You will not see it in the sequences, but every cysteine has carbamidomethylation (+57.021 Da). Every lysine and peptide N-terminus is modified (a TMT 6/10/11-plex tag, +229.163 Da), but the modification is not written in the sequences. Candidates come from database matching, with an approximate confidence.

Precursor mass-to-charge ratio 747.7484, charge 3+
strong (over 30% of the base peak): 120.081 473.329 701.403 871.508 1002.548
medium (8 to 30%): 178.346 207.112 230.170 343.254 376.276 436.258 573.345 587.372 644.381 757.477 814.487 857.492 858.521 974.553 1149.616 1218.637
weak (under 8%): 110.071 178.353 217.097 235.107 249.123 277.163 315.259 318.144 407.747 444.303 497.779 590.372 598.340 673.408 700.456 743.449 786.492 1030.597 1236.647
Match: ITEQIGMFSFTGLNPK
Confidence: high
Modifications: only the fixed ones
Chemical formula: C97[13C]8H167N21[15N]2O28S
Calculated mass: 2240.2281 Da
Mass error: -2.1 ppm
Matched intensity: 85%
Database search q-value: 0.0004
From protein: Aspartate aminotransferase, cytoplasmic (Got1, P05201)
Organism: Mus musculus
Precursor neutral mass: 2240.223 Da
Cleavage: one end was not made by the enzyme
Stretches of unproven order: none
Annotated peaks: 120.081 [Imm-F], 207.112 [int(FS-CO)], 217.097 [int(FS-H2O)], 230.170 [tag ion], 235.107 [int(FS)], 249.123 [int(FT)], 315.259 [a1], 343.254 [b1], 376.276 [y1], 444.303 [b2], 473.329 [y2], 573.345 [b3], 587.372 [y3], 673.408 [a4], 700.456 [y4], 701.403 [b4], 757.477 [y5], 786.492 [a5], 814.487 [b5], 858.521 [y6], 871.508 [b6], 974.553 [a7], 1002.548 [b7], 1149.616 [b8], 1218.637 [b9-H2O], 1236.647 [b9]

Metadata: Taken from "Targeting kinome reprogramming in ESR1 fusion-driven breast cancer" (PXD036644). The study's record names Homo sapiens and Mus musculus. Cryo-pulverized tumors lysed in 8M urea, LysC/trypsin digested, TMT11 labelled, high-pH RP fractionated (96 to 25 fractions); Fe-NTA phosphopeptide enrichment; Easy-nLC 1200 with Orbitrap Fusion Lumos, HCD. Conditions of this sample: material: patient-derived xenograft tumor; clinical group: ER-positive breast cancer; fraction: 04. Peptides were produced with trypsin as the protease. MS/MS fragmentation: HCD.